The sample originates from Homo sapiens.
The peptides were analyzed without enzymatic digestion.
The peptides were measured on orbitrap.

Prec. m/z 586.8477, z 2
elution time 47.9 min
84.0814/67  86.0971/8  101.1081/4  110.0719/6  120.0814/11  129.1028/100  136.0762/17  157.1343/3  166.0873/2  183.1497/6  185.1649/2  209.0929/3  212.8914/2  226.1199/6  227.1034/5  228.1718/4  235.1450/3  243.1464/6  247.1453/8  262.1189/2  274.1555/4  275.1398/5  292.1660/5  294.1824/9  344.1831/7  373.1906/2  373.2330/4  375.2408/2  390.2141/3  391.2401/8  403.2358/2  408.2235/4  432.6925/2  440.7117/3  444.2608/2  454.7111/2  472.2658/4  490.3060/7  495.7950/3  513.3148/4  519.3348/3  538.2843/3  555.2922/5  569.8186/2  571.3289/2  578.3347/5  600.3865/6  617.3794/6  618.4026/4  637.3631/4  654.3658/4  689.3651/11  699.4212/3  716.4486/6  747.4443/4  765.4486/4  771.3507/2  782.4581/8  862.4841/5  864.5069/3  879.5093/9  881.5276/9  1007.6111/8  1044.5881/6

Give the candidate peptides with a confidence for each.
KYVKVFNKF (near certain)

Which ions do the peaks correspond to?
84.08: K-NH3 immonium
101.11: a1
120.08: F immonium
136.08: Y immonium
166.09: y1
274.16: b2-H2O
275.14: b2-NH3
292.17: b2
294.18: y2
375.24: int(KVF)
390.21: y3-H2O
391.24: b3
408.22: y3
490.31: int(YVKV)
495.80: b8-NH3 2+
519.33: b4
555.29: y4
578.33: precursor-NH3 2+
600.39: b5-H2O
618.40: b5
654.37: y5
747.44: b6-H2O
782.46: y6
862.48: b7-NH3
864.51: y7-NH3
879.51: b7
881.53: y7
1007.61: b8
1044.59: y8